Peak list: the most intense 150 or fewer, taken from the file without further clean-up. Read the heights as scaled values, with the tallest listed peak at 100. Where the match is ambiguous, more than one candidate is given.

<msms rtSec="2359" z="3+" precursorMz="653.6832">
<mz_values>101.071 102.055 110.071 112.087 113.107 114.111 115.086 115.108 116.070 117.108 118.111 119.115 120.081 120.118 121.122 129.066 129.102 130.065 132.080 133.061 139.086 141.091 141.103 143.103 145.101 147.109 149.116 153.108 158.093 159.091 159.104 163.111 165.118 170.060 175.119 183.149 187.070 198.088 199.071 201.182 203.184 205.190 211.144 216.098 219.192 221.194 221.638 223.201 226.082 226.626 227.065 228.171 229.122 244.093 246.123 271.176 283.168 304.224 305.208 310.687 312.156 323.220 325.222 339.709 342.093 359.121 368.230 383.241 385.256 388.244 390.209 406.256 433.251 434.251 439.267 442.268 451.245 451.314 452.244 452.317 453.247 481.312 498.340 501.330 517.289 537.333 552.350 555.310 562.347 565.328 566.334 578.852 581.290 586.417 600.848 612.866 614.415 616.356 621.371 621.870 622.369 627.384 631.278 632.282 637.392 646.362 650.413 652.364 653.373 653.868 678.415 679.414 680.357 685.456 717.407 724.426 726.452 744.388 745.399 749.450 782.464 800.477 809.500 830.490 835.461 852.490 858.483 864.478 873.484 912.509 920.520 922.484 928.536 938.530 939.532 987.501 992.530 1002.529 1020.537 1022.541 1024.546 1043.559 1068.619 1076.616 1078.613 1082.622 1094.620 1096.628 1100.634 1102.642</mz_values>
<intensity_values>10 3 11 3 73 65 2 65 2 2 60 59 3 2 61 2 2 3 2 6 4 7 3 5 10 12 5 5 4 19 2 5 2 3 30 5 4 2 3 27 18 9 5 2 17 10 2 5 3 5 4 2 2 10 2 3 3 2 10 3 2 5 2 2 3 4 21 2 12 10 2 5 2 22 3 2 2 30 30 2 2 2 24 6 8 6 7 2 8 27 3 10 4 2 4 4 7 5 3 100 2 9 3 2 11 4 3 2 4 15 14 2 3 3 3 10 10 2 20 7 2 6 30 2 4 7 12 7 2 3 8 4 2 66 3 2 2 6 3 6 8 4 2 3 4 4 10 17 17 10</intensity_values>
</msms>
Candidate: (itraq8)-M(ox)LLADQDQSWK(itraq8) [99%]
Elemental formula: C72[13C]14H139N21[15N]2O26S; Precursor mass error: -5.9 ppm; Backbone bonds with an ion: 10 of 10; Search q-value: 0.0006
Peak labels: tag reporter = 113.107, tag reporter = 114.111, tag reporter = 115.108, tag reporter = 121.122, tag reporter = 118.111, tag reporter = 119.115, y1+ = 451.314, b1+ = 452.244, b2+ = 565.328, y10-H2O++ = 745.399, Imm-W = 159.091, b3+ = 678.415, y2+ = 637.392, Imm-Q = 101.071, y3+ = 724.426, y4+ = 852.490, b4+ = 749.450, b3-CH4SO+ = 614.415, b5+ = 864.478, b2-CH4SO+ = 501.330, b5-CH4SO+ = 800.477, a2+ = 537.333, b7-CH4SO+ = 1043.559, y4-NH3+ = 835.461, b4-CH4SO+ = 685.456, y2-NH3++ = 310.687, a3+ = 650.413, b2+ iso1 = 566.334, y1+ iso1 = 452.317, b1+ iso1 = 453.247, b6-CH4SO+ = 928.536, tag reporter = 117.108, b6+ = 992.530, b3+ iso1 = 679.414, tag reporter = 120.118

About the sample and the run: Taxon: Capra hircus. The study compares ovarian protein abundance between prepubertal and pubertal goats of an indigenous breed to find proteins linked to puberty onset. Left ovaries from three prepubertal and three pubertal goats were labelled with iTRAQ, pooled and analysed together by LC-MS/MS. Digestion protease: trypsin. Instrument | Q Exactive HF.